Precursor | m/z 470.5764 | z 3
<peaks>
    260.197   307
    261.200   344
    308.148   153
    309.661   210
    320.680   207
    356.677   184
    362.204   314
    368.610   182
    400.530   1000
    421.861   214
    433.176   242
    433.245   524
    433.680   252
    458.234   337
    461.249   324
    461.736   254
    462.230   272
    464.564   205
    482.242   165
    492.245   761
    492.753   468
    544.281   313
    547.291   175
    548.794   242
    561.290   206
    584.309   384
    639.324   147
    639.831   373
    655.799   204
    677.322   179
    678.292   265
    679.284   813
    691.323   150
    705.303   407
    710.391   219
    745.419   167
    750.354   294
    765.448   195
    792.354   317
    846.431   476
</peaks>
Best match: GGQALHGEVQASGAK - 0.99
Modified residues: none | Chemical formula: C58H96N20O21 | Matched intensity: 34% | Bond coverage: 8 of 14 | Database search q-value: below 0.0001 | Protein's organism: Myxococcus xanthus | Measured neutral mass: 1408.707 Da | Residues whose order the peaks leave open: G1-Q3, G7-E8, S12-K15
Assigned peaks: 492.245 y10++, 433.245 y5, 846.431 y9, 584.309 y12++, 639.831 y13-NH3++, 362.204 y4, 544.281 y6-NH3, 750.354 b8, 548.794 y11++, 561.290 y6, 464.564 parent-H2O+++, 639.324 y13-H2O++

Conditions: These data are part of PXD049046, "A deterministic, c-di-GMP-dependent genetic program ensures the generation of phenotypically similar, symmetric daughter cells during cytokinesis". Source species: Myxococcus xanthus. The digestion used trypsin. Spectra were recorded on Orbitrap Exploris 480 using HCD fragmentation.